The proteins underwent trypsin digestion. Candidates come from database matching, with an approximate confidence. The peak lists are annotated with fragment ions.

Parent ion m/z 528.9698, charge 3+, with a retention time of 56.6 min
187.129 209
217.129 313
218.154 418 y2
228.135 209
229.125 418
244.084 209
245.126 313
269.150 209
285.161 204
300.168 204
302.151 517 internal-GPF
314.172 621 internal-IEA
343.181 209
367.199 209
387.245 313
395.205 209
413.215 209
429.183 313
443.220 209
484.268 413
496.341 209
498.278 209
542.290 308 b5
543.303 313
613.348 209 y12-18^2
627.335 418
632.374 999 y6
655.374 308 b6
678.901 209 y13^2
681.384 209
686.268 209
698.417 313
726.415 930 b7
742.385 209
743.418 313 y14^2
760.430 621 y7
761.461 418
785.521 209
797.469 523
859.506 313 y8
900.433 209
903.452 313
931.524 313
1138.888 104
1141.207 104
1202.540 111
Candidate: VEIEAIAVQGPFIKA (prob. 99%)
Calculated mass: 1583.8923 Da
Error: -3.0 ppm
Intensity explained: 40%
Backbone bonds with an ion: 8 of 14
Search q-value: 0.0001